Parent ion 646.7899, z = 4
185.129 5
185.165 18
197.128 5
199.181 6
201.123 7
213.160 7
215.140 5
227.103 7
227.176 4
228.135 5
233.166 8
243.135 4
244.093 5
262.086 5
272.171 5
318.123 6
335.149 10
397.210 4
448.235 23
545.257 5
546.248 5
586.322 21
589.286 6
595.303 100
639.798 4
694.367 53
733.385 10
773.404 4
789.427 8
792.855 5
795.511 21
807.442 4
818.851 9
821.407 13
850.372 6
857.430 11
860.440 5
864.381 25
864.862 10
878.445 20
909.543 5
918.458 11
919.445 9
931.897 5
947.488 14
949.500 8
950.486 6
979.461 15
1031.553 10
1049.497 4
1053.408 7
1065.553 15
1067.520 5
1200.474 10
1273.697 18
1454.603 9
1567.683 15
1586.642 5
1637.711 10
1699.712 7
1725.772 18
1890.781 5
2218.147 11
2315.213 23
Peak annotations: 335.149 y2+ +C[Carbamidomethyl]R, 448.235 y3+ +L, 595.303 y4+ +F, 694.367 y5+ +V, 857.430 y6+ +Y, 1567.683 b13+, 1890.781 b15+ +C[Carbamidomethyl]Y, 318.123 y2-NH3+
Putative peptide: LPEEEFGHFHTQDC[Carbamidomethyl]YVFLC[Carbamidomethyl]R
Confidence: very likely, 90%
Other possibilities: none
Modified residues: carbamidomethylation on C14 and carbamidomethylation on C19 | Elemental formula: C116H162N30O34S2 | Matched intensity: 31% | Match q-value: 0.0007 | Source protein: Protein flightless-1 homolog (flii, F8WK50) | Protein positions: 919-938 | Organism: Danio rerio | Residues whose order the peaks leave open: L1-D13, C19-R20

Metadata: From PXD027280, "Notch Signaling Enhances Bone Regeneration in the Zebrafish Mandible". In terms of species, the sample is from Danio rerio. The study asks how Notch signaling affects bone regeneration after mandibular injury in zebrafish, using pharmacological Notch inhibition and conditional transgenic Notch stimulation. Proteomics of the regenerating mandible tissue was used to examine how Notch shapes the metabolic landscape of the callus. Proteins were proteolysed with trypsin. The instrument in this experiment was Q Exactive HF. Charge deconvolution was applied to those fragments whose charge was readable.